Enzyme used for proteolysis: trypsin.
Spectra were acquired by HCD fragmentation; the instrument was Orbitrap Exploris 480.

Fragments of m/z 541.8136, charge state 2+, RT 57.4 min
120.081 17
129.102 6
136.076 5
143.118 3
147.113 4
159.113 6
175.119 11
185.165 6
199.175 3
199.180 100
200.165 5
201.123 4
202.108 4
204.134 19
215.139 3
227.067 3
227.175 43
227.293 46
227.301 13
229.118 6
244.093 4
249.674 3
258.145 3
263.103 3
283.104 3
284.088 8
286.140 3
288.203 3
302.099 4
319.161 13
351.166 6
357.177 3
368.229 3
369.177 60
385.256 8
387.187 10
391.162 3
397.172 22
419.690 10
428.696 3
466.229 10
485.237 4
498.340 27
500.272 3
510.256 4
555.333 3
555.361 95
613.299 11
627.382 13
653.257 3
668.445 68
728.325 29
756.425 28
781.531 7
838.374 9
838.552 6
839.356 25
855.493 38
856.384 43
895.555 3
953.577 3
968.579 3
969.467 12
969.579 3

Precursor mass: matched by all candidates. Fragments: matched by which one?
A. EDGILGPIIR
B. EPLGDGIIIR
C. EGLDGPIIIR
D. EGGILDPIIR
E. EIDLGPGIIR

Answer: A

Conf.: fairly high
Assignments:
175.119 → y1
227.067 → b2-H2O
284.088 → b3-H2O
286.140 → int. DGI
288.203 → y2
302.099 → b3
397.172 → b4-H2O
498.340 → y4
510.256 → b5-H2O
555.361 → y5
668.445 → y6
781.531 → y7
838.552 → y8
953.577 → y9